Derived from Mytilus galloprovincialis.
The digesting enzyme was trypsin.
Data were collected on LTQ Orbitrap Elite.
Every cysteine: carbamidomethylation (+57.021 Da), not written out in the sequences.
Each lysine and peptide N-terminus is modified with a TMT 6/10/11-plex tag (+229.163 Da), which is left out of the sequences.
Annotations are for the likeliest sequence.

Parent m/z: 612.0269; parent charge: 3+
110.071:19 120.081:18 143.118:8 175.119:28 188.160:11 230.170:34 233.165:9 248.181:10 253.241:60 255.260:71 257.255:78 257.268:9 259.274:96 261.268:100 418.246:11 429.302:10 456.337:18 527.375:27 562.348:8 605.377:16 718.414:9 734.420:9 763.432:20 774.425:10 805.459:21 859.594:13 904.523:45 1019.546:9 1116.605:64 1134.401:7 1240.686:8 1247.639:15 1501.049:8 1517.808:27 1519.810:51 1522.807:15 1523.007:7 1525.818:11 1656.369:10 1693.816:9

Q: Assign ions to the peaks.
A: 175.12 = y1 +R; 605.38 = y5; 734.42 = y6 +E; 805.46 = y7 +A; 904.52 = y8 +V; 1019.55 = y9 +D; 1116.61 = y10 +P; 1247.64 = y11 +M; 418.25 = y3-17; 120.08 = Imm-F; 230.17 = intact tag

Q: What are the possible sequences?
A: KMPDVAEAVFLR - almost certain, 99%

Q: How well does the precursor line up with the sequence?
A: The calculated m/z equals 612.0269; accordingly, the error equals 0.0 ppm.

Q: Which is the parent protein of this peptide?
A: Ion transport domain-containing protein (MGAL_10B009015, A0A8B6GIP7), residues 768 to 779.

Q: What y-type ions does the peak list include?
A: y1, y5, y6, y7, y8, y9, y10 and y11.

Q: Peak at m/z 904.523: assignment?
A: m/z 904.523 = y8; the last 8 residues (VAEAVFLR), charge 1+.